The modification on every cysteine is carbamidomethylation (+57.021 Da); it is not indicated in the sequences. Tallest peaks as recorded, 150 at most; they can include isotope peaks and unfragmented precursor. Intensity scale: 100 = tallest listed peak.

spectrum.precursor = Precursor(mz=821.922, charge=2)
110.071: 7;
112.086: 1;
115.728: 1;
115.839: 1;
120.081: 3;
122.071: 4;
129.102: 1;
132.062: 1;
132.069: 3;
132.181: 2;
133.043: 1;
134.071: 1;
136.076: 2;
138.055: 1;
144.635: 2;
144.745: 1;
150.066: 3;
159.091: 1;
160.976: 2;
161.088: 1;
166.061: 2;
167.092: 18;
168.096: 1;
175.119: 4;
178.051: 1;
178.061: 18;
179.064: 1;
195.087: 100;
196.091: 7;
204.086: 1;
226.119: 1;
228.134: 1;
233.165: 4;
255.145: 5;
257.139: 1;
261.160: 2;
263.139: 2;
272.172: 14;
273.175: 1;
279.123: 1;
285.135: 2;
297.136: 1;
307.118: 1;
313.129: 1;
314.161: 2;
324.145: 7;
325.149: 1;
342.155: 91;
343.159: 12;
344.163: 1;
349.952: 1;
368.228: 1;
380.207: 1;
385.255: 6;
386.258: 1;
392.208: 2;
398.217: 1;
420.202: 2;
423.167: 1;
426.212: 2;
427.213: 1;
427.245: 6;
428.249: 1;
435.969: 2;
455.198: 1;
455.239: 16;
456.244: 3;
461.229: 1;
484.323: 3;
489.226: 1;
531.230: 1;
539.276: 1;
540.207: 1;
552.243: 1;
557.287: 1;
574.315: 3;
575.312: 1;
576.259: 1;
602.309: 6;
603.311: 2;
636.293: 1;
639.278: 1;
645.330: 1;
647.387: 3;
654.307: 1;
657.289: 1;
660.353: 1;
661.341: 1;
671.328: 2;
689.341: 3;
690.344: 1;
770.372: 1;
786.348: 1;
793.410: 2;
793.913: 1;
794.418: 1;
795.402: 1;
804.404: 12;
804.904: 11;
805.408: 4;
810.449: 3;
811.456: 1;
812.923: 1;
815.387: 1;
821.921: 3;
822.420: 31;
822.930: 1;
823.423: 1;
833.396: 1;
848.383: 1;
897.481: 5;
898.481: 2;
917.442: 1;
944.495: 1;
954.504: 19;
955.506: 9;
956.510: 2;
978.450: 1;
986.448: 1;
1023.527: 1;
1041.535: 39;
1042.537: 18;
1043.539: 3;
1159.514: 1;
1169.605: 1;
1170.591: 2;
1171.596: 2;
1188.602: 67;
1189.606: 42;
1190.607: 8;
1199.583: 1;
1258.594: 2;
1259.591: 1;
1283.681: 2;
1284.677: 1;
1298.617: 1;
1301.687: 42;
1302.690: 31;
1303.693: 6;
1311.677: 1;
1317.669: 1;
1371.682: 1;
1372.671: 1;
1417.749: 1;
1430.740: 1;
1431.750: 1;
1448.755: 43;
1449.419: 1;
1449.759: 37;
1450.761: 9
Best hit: GHFIFSGSYYVIPR (very strong)
Modified residues: none
Chemical formula: C80H111N19O19
Calculated mass: 1641.8304 Da
Intensity explained: 83%
Backbone bonds with an ion: 13 of 13
Protein: (rape) hypothetical protein (BnaC09g14950D, A0A078GZH0)
Species: Brassica napus
Assigned peaks: 175.119 y1, 272.172 y2, 385.255 y3, 484.323 y4, 647.387 y5, 810.449 y6, 897.481 y7, 954.504 y8, 1041.535 y9, 1188.602 y10, 1301.687 y11, 1448.755 y12, 793.410 y13++, 195.087 b2, 342.155 b3, 455.239 b4, 602.309 b5, 689.341 b6, 833.396 b8, 1159.514 b10, 1258.594 b11, 1371.682 b12, 255.145 y2-NH3, 368.228 y3-NH3, 1023.527 y9-H2O, 1170.591 y10-H2O, 1283.681 y11-H2O, 1430.740 y12-H2O, 324.145 b3-H2O, 671.328 b6-H2O, 815.387 b8-H2O, 978.450 b9-H2O, 167.092 a2, 314.161 a3, 427.245 a4, 574.315 a5, 661.341 a6, 812.923 precursor-H2O++, 821.921 precursor++, 233.165 int FI-CO, 257.139 int HF-CO, 261.160 int FI, 263.139 int YV, 285.135 int HF, 398.217 int HFI, 110.071 immonium H, 112.086 immonium R-NH3, 120.081 immonium F, 136.076 immonium Y, 168.096 a2 M+1, 196.091 b2 M+1, 273.175 y2 M+1, 325.149 b3-H2O M+1, 343.159 b3 M+1, 344.163 b3 M+2, 386.258 y3 M+1, 428.249 a4 M+1, 456.244 b4 M+1, 603.311 b5 M+1, 690.344 b6 M+1, 793.913 y13++ M+1, 794.418 y13++ M+2, 811.456 y6 M+1, 898.481 y7 M+1, 955.506 y8 M+1, 956.510 y8 M+2, 1042.537 y9 M+1, 1043.539 y9 M+2, 1171.596 y10-H2O M+1, 1189.606 y10 M+1, 1190.607 y10 M+2, 1259.591 b11 M+1, 1284.677 y11-H2O M+1, 1302.690 y11 M+1, 1303.693 y11 M+2, 1431.750 y12-H2O M+1, 1449.759 y12 M+1, 1450.761 y12 M+2

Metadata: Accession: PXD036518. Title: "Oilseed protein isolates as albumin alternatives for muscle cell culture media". Sample details: organism: Brassica napus; material: rapeseed protein isolate; extract: alkaline extraction, acid precipitation, soluble at pH 7.2, ultrafiltration 3 kDa. Proteolytic enzyme: trypsin. MS/MS on Orbitrap Exploris 480, fragmentation by HCD.